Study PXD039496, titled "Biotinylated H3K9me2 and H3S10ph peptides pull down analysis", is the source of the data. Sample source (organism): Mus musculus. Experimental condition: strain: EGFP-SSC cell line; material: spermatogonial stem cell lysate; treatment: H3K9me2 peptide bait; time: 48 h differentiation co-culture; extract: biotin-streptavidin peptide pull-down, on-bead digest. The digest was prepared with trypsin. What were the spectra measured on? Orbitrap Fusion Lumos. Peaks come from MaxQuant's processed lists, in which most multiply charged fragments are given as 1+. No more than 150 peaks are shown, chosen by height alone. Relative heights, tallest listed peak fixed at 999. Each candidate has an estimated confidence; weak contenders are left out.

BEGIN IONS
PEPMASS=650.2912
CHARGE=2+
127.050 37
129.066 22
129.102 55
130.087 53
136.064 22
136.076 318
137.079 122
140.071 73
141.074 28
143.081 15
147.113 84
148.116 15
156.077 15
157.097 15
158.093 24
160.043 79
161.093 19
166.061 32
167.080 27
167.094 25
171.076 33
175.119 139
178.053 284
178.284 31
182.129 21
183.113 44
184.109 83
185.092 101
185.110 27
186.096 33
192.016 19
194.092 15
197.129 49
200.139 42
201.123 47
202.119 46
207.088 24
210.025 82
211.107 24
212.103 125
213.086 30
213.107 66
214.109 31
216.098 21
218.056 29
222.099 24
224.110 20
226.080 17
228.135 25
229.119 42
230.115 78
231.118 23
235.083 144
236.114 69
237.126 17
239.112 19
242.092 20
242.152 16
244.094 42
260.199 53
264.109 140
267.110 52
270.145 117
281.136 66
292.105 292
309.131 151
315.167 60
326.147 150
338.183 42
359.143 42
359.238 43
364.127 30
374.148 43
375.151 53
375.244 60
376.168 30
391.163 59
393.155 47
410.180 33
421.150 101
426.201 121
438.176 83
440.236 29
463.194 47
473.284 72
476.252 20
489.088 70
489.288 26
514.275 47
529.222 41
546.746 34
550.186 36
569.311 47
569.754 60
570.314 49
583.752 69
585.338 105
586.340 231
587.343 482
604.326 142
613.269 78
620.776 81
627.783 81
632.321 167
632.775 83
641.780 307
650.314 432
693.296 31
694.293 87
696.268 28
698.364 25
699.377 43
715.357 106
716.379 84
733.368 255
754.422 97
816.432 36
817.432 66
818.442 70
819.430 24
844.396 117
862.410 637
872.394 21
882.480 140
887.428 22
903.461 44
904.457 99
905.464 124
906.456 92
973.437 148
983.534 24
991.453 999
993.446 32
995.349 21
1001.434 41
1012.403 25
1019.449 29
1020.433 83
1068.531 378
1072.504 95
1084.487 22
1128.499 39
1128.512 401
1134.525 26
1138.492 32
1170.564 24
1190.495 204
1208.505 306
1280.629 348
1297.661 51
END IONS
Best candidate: (cam)-NHEEEMNALR
Probability: 60%
Runners-up: NH(cam)EEEMNALR, 25%
The site of the modification is ambiguous.
Identified fragments for the first candidate: 991.453: y(8) | 862.410: y(7) | 1128.512: y(9) | 641.780: p-NH3(2+) | 292.105: b(2)-NH3 | 733.368: y(6) | 309.131: b(2) | 973.437: y(8)-H2O | 604.326: y(5) | 175.119: y(1) | 844.396: y(7)-H2O | 715.357: y(6)-H2O | 421.150: b(3)-NH3 | 438.176: b(3) | 473.284: y(4) | 281.136: a(2) | 359.238: y(3) | 550.186: b(4)-NH3 | 410.180: a(3) | 158.093: y(1)-NH3 | 995.349: b(8)-NH3